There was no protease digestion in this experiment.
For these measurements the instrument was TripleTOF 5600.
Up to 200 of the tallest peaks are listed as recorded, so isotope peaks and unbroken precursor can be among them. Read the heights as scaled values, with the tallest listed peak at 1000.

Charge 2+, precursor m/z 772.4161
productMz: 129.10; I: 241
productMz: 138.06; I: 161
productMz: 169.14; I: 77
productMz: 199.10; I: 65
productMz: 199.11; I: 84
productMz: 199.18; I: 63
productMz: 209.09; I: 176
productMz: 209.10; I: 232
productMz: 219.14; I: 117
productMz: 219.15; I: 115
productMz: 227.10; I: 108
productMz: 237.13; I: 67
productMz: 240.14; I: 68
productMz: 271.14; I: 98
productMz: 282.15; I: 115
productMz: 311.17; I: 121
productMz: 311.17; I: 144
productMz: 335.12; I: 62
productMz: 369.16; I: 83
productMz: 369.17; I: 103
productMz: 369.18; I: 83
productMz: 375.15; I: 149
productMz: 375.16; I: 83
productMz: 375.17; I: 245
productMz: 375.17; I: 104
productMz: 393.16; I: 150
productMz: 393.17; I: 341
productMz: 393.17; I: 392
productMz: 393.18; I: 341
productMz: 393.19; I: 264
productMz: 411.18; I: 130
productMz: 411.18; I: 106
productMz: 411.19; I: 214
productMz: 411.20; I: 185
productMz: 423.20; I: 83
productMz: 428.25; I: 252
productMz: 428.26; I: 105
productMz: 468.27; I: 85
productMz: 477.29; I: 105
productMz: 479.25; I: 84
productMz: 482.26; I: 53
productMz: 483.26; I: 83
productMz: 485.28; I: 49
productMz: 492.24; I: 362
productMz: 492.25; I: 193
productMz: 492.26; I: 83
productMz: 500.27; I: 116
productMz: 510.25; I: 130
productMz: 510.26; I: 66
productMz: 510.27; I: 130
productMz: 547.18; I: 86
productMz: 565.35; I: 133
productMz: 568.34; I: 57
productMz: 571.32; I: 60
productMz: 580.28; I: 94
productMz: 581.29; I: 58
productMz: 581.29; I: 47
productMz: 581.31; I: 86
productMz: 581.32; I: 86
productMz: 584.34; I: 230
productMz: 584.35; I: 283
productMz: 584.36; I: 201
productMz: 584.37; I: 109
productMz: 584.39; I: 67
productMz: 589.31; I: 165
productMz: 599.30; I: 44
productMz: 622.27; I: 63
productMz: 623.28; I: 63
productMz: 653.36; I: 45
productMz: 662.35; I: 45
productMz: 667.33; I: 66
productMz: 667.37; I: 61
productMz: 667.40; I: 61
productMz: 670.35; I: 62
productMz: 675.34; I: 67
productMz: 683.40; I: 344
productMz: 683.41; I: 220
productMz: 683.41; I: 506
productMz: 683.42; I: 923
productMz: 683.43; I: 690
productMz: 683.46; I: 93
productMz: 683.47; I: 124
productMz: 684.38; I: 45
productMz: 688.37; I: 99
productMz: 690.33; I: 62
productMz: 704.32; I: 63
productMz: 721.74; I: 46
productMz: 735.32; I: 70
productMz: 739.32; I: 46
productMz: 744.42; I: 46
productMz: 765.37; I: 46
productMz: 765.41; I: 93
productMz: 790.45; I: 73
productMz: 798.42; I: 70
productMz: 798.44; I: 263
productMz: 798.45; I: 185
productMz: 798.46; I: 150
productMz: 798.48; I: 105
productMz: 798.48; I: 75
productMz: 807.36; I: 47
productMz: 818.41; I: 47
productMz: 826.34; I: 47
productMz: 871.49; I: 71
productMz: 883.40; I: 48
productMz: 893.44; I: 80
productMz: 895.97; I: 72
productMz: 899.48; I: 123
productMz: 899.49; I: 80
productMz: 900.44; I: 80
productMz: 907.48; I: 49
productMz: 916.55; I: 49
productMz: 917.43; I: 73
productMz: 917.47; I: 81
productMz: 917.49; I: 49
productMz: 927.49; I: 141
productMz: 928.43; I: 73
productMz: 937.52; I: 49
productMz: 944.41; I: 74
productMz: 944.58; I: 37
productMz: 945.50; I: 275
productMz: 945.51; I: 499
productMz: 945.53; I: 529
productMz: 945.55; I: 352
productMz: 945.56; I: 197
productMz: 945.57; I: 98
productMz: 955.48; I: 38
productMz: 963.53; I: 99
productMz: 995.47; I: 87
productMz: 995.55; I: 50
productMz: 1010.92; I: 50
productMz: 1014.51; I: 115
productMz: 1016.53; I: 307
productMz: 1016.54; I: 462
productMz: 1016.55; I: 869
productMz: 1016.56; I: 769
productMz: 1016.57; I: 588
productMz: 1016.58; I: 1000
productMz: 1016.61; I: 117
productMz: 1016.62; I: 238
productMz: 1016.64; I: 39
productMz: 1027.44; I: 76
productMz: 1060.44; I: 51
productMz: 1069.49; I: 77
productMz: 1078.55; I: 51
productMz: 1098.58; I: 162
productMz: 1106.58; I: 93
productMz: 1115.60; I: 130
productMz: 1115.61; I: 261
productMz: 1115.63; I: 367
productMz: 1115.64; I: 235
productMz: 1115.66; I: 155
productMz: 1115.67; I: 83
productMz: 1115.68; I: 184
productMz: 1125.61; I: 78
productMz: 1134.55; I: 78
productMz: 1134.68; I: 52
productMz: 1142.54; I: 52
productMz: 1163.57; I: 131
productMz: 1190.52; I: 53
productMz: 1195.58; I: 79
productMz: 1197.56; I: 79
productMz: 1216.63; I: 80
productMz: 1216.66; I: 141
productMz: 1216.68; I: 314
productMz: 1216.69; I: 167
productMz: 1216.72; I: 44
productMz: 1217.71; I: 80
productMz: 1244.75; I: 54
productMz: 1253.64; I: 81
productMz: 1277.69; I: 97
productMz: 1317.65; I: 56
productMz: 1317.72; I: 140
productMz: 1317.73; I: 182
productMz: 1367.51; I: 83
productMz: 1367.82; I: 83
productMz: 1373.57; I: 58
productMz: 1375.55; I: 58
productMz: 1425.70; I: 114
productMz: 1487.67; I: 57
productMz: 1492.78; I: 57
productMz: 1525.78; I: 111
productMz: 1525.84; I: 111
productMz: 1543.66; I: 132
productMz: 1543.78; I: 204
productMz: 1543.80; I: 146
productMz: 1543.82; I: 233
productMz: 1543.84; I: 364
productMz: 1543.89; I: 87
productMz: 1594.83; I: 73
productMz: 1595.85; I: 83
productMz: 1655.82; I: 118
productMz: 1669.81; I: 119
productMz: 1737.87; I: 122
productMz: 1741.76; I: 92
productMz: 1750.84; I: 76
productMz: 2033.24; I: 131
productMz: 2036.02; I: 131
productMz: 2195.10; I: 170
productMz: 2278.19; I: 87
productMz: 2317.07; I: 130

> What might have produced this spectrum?
EPTTVAFDVRPGGVV (almost certain)

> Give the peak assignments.
683.42 y7; 1016.55 y10; 945.51 y9; 1115.63 y11; 584.35 y6; 428.25 y5; 209.10 b2-18; 411.19 b4-18; 798.45 y8; 1098.58 b10-18; 1543.80 parent; 311.17 internal PGGV; 927.49 y9-18; 1216.66 y12; 1317.72 y13; 510.25 b5-18; 500.27 y10-17^2; 227.10 b2; 1253.64 b12-17; 1195.58 b11-18; 199.10 a2; 581.29 b6-18; 599.30 b6

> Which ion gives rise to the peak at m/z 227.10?
m/z 227.10 is assigned as b2, that is, the first 2 residues (EP), charge 1+.